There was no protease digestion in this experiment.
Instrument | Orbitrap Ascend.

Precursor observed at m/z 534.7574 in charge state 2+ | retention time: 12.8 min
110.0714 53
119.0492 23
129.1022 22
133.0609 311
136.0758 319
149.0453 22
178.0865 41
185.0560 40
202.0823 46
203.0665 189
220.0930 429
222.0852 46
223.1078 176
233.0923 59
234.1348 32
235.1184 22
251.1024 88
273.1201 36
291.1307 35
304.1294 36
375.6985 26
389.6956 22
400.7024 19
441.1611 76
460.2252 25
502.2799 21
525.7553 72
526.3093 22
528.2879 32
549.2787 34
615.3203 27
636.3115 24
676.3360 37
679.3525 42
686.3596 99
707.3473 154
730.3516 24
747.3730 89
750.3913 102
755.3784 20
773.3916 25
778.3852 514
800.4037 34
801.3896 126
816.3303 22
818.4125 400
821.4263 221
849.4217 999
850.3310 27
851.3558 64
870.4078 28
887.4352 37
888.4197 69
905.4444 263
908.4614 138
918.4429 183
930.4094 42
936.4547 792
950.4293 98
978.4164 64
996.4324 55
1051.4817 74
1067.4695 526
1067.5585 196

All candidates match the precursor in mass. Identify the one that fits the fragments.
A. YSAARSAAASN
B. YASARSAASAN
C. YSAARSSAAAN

The answer is A. Matches among the b and y ions: 15 for A, 11 for B and 9 for C.

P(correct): 0.99
Assigned peaks: 133.0609 -> y1+; 220.0930 -> y2+; 291.1307 -> y3+; 676.3360 -> y7+; 747.3730 -> y8+; 818.4125 -> y9+; 905.4444 -> y10+; 251.1024 -> b2+; 549.2787 -> b5+; 636.3115 -> b6+; 707.3473 -> b7+; 778.3852 -> b8+; 389.6956 -> b8++; 849.4217 -> b9+; 936.4547 -> b10+; 202.0823 -> y2-H2O+; 203.0665 -> y2-NH3+; 273.1201 -> y3-H2O+; 730.3516 -> y8-NH3+; 800.4037 -> y9-H2O+; 801.3896 -> y9-NH3+; 400.7024 -> y9-H2O++; 887.4352 -> y10-H2O+; 888.4197 -> y10-NH3+; 233.0923 -> b2-H2O+; 304.1294 -> b3-H2O+; 918.4429 -> b10-H2O+; 223.1078 -> a2+; 679.3525 -> a7+; 750.3913 -> a8+; 821.4263 -> a9+; 908.4614 -> a10+; 525.7553 -> prec-H2O++; 136.0758 -> immonium Y